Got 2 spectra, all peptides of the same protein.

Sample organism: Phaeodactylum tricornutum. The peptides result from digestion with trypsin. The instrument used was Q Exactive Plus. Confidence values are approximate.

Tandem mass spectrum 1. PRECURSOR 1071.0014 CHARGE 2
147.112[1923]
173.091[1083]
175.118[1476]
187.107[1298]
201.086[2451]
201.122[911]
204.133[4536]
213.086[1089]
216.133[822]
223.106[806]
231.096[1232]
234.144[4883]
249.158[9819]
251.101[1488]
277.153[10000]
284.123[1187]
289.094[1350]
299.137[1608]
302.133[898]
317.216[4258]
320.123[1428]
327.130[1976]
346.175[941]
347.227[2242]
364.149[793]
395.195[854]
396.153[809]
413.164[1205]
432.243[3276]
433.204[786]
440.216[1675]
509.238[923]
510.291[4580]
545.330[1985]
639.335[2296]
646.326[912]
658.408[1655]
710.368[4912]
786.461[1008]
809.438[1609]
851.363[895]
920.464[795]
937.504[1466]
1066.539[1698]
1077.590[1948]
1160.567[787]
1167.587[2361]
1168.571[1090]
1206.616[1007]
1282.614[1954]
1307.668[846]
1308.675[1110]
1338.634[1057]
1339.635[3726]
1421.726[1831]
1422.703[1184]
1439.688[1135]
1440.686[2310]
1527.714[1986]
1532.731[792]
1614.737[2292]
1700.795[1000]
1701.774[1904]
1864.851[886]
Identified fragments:
y1	147.11
y2	234.14
y3	347.23
y4	510.29
y5	639.34
y6	710.37
y7	809.44
y8	937.50
y9	1066.54
y10	1167.59
y11	1282.61
y12	1339.64
y13	1440.69
y14	1527.71
y15	1614.74
y16	1701.77
y17	1864.85
b2	277.15
b3	440.22
y2-H2O	216.13
y8-NH3	920.46
b4-H2O	509.24
a2	249.16
int(AE-CO)	173.09
int(AE)	201.09
int(IS)	201.12
int(TE-H2O)	213.09
int(YS-CO)	223.11
int(TE)	231.10
int(YS)	251.10
int(AEY)	364.15
Best candidate: IYYSSSTGN[+0.9840]TEQVAEYISK
Estimated confidence: almost certain
Close rivals: none found

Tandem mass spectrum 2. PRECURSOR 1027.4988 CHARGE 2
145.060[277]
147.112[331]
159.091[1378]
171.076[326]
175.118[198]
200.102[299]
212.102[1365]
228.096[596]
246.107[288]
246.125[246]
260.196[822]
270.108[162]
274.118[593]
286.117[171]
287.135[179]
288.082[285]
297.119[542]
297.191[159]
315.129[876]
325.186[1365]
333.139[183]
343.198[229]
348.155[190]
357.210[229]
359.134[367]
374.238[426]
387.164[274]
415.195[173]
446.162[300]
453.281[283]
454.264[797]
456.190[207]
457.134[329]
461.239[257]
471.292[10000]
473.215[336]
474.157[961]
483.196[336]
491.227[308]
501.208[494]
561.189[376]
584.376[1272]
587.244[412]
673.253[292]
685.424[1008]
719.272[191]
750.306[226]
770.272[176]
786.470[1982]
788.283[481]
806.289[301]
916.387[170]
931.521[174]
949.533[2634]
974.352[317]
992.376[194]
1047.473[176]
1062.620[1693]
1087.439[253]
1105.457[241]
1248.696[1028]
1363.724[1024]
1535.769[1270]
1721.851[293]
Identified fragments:
y1	147.11
y2	260.20
y3	374.24
y4	471.29
y5	584.38
y6	685.42
y7	786.47
y8	949.53
y9	1062.62
y10	1248.70
y11	1363.72
y12	1535.77
y13	1721.85
b2	145.06
b3	246.11
b4	333.14
b7	806.29
b8	992.38
b9	1105.46
y3-NH3	357.21
y4-H2O	453.28
y4-NH3	454.26
y8-H2O	931.52
b3-H2O	228.10
b4-H2O	315.13
b5-H2O	501.21
b6-H2O	673.25
b7-H2O	788.28
b9-H2O	1087.44
int(PN)	212.10
int(SW-CO)	246.13
int(SW)	274.12
int(D[+57.0215]D)	288.08
int(LPN)	325.19
int(WD[+57.0215])	359.13
int(DWL)	415.20
int(SWD[+57.0215])	446.16
int(WD[+57.0215]D)	474.16
int(SWD[+57.0215]D)	561.19
int(D[+57.0215]DWL)	587.24
imm W	159.09
Best candidate: SGTSWD[+57.0215]DWLYTTLPNLK
Estimated confidence: highly likely
Close rivals: none found

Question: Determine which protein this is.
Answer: Flavodoxin-like domain-containing protein (PTTT1_LOCUS35102, A0A8J9X989).

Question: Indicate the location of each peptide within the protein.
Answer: IYYSSSTGNTEQVAEYISK (41-59), SGTSWDDWLYTTLPNLK (99-115).

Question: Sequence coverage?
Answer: Sequence coverage: 36/207 residues, 17%.